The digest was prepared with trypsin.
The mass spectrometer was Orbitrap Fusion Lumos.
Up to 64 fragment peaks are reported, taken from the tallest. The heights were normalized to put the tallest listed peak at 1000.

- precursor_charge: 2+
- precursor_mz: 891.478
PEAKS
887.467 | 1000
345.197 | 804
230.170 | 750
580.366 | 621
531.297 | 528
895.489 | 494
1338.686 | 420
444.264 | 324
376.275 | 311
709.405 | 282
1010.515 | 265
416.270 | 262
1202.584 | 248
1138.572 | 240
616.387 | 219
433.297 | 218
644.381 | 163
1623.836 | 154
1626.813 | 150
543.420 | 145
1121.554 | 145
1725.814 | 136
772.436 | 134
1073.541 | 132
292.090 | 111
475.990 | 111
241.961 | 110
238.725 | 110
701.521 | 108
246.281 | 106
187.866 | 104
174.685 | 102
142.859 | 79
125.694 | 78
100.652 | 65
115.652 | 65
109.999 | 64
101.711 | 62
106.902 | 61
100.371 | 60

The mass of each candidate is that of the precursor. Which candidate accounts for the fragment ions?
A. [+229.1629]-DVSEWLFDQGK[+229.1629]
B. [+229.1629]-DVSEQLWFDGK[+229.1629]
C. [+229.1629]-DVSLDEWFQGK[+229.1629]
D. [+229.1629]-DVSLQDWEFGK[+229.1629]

Final answer: D, [+229.1629]-DVSLQDWEFGK[+229.1629]. Compare the matched b and y ions: 6 for A, 6 for B, 8 for C and 16 for D.

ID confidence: 99%
Fragment matches:
887.467 → b6
345.197 → b1
230.170 → whole tag
580.366 → y3
531.297 → b3
895.489 → y5
1338.686 → y9
444.264 → b2
376.275 → y1
709.405 → y4
1010.515 → y6
416.270 → a2
1202.584 → b8
1138.572 → y7
616.387 → a4
433.297 → y2
644.381 → b4
1121.554 → y7-17
772.436 → b5
1073.541 → b7